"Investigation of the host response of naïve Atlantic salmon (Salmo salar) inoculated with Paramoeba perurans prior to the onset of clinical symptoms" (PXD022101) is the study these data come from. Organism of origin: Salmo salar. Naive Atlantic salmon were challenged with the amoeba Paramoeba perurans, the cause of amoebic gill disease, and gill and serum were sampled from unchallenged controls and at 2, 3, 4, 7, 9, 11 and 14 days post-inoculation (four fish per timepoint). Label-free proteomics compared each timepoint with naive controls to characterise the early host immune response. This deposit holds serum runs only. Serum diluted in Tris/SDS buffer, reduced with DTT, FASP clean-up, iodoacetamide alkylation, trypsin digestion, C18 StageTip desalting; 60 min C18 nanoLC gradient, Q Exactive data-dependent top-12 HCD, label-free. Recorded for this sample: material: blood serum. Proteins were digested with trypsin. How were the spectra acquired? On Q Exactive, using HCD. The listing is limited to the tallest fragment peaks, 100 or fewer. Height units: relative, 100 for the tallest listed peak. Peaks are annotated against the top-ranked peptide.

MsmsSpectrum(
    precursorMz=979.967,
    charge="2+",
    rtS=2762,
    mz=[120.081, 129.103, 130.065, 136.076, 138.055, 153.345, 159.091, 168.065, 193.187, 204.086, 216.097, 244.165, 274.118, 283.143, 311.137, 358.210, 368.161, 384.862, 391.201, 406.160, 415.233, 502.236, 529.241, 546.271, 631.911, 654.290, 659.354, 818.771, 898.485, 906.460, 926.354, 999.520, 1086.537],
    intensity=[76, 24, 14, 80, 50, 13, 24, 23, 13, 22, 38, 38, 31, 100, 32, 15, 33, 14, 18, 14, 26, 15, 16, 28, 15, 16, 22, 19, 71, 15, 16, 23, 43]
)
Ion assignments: 283.143 = a2; 136.076 = imm(Y); 120.081 = imm(F); 898.485 = y9; 244.165 = y2; 368.161 = b3; 311.137 = b2; 546.271 = y5; 415.233 = y4; 129.103 = y1-18; 999.520 = y10; 659.354 = y6; 529.241 = y5-17; 358.210 = y3
Peptide candidates:
1) YFGSFGDVSTPAAIMGNPK: high, 99%
Molecular formula: C89H131N21O27S
Intensity explained: 58%
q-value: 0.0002
Neutral mass: 1957.919 Da